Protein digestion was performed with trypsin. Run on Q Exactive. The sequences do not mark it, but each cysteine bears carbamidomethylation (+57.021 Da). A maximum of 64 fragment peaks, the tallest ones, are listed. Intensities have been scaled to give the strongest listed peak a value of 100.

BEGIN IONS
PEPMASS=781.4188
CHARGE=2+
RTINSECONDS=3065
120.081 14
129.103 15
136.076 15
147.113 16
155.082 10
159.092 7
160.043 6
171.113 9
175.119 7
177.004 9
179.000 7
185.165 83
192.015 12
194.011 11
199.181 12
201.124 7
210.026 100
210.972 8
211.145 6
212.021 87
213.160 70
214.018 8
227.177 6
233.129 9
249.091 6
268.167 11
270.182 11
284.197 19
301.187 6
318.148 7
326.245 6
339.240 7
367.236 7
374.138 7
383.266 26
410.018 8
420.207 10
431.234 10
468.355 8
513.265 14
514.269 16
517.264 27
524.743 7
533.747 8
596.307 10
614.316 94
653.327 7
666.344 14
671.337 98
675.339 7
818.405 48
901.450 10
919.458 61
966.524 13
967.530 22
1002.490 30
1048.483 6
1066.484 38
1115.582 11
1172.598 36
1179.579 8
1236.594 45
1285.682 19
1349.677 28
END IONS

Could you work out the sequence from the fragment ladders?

At charge 2+, a precursor m/z of 781.4188 gives a neutral mass of 1560.823 Da.

Take water plus a proton (19.018) as the start and read the y series from the C-terminus:
y1 147.113: +128.095 = K
y? 420.207: +273.094 = perhaps S + W (order unknown)
y? 517.264: +97.057 = P
y? 614.316: +97.052 = P
y? 671.337: +57.021 = G
y? 818.405: +147.068 = F
y? 919.458: +101.053 = T
y? 1066.484: +147.026 = M(+15.99)
y? 1179.579: +113.095 = L/I
y? 1236.594: +57.015 = G
y? 1349.677: +113.083 = L/I
From the final y ion to the whole peptide (MH+): 212.15 = perhaps L/I + V (order unknown)

b ladder (N-terminus first), start = proton (1.007):
b2 213.160: +212.153 = perhaps L/I + V (order unknown)
b3 326.245: +113.085 = L/I
b4 383.266: +57.021 = G

Together the steps give {212.153}LGLM[Oxidation]TFGPP{273.094}K, with each open stretch written as its mass. Each L may be isoleucine.

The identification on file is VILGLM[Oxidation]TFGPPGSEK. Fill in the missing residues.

- VI: calculated 212.152, observed 212.153
- GSE: calculated 273.096, observed 273.094
Total: 1560.822 Da calculated, 1560.823 Da from the precursor.

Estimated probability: 99%
What each peak is: y7 at 671.337 | y6 at 614.316 | a2 at 185.165 | b2 at 213.160 | y9 at 919.458 | y8 at 818.405 | y12 at 1236.594 | y10 at 1066.484 | y12-CH4SO at 1172.598 | y10-CH4SO at 1002.490 | y13 at 1349.677 | y5 at 517.264 | b4 at 383.266 | y13-CH4SO at 1285.682 | int. ILG at 284.197 | y1 at 147.113 | y1-H2O at 129.103 | imm. F at 120.081 | y13-H2O^2 at 666.344 | int. IL-CO at 199.181 | y11-CH4SO at 1115.582 | y6-H2O at 596.307 | int. LGLM[Oxidation] at 431.234 | y4 at 420.207 | int. GP at 155.082 | y9-H2O at 901.450 | int. LG at 171.113 | y10^2 at 533.747 | y11 at 1179.579 | y10-H2O^2 at 524.743 | int. GLM[Oxidation] at 318.148 | y13^2 at 675.339 | y7-H2O at 653.327 | b3 at 326.245 | int. M[Oxidation]T at 249.091 | y10-H2O at 1048.483 | int. IL at 227.177